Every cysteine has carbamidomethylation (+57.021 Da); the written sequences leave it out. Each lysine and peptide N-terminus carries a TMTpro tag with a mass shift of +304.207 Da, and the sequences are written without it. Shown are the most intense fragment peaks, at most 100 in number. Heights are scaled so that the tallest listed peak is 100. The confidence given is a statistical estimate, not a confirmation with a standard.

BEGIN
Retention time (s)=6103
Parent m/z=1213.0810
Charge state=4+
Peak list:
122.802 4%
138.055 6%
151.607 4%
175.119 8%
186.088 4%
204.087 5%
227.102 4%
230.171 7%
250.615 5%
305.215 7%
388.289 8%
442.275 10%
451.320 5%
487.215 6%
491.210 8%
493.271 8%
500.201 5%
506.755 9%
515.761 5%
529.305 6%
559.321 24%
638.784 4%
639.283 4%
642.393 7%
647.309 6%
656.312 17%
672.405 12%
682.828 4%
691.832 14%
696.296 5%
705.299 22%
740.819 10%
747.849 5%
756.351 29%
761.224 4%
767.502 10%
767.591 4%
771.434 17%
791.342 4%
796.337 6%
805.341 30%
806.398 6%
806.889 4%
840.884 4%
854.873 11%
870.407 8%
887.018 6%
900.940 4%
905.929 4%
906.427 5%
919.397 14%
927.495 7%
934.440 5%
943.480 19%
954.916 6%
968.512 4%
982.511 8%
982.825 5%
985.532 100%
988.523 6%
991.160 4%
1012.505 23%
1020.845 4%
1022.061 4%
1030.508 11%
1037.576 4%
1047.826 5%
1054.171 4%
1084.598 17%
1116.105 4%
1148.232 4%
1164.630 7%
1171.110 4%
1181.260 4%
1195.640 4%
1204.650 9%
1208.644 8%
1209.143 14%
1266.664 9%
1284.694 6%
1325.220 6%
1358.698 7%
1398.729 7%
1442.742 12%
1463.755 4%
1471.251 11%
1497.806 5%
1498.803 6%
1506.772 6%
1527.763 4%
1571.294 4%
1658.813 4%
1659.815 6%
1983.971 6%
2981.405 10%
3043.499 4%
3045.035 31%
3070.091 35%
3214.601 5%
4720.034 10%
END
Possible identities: {"HSLEGDSPS(ph)DAEVEAGPAGQDKPEVMENAEVPSELPSSLR": "leaning", "HSLEGDS(ph)PSDAEVEAGPAGQDKPEVMENAEVPSELPSSLR": "doubtful"}
Positional isomers that this scan does not fully resolve.
Protein: TRAF3-interacting protein 1 (Traf3ip1, Q149C2)
Measured neutral mass: 4848.295 Da
Fragment matches, taking the likeliest candidate: [(985.532, "y9"), (805.341, "b12++"), (756.351, "b12-H3PO4++"), (559.321, "y5"), (1012.505, "b7-H2O"), (705.299, "b10++"), (943.480, "b6"), (1084.598, "y10"), (656.312, "b10-H3PO4++"), (771.434, "b4"), (919.397, "b14++"), (1209.143, "y19++ iso1"), (691.832, "b11-H3PO4++"), (672.405, "y6"), (1442.742, "y24++"), (1471.251, "y25++"), (854.873, "b13++"), (1030.508, "b7"), (740.819, "b11++"), (442.275, "b1"), (1266.664, "y12-H2O"), (506.755, "b7-H2O++"), (493.271, "y9++"), (1208.644, "y19++"), (175.119, "y1"), (870.407, "b14-H3PO4++"), (642.393, "b3"), (1398.729, "y13"), (305.215, "intact tag"), (1358.698, "y22++"), (796.337, "b12-H2O++"), (1983.971, "y18"), (1506.772, "y26++"), (529.305, "b2"), (1659.815, "y15 iso1"), (954.916, "b15++"), (1284.694, "y12"), (934.440, "b16-H3PO4++"), (906.427, "b15-H3PO4++ iso1"), (696.296, "b10-H2O++"), (515.761, "b7++"), (1658.813, "y15"), (639.283, "b9-H2O++ iso1"), (1527.763, "y14"), (227.102, "int. PE"), (186.088, "int. GQ"), (638.784, "b9-H2O++"), (1195.640, "y11-H2O"), (1571.294, "y27++"), (905.929, "b15-H3PO4++"), (968.512, "y9-NH3")]

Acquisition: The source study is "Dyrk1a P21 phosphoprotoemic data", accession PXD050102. Sample source (organism): Mus musculus. Sample details: material: whole brain; time: postnatal day 21; extract: phosphopeptide immunoaffinity enrichment. Protein digestion was performed with trypsin. Fragmentation: HCD; instrument: Orbitrap Fusion.